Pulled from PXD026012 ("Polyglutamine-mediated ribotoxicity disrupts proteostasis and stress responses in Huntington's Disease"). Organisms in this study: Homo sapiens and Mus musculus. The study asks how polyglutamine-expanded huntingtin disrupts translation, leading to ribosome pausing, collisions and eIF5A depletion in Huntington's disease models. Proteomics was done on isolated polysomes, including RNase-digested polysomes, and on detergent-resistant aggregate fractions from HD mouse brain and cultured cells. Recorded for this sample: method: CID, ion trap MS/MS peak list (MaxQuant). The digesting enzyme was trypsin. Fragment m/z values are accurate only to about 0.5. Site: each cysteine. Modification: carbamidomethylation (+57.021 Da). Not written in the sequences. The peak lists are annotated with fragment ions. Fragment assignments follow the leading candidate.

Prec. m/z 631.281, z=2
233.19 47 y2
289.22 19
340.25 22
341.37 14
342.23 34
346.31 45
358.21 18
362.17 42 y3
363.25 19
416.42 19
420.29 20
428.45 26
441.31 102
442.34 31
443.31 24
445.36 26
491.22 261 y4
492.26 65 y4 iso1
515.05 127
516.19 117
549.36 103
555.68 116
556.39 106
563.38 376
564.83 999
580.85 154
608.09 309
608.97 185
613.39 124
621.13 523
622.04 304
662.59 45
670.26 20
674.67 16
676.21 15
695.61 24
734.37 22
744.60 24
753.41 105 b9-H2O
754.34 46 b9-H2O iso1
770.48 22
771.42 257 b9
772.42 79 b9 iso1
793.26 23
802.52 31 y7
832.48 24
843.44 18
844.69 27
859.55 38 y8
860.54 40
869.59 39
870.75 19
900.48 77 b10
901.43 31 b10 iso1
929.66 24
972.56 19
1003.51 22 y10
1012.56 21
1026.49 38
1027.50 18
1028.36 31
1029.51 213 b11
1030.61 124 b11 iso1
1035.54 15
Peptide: (carb)-GASGSGPTIEEVD [medium, 70%]
Precursor neutral mass: 1260.547 Da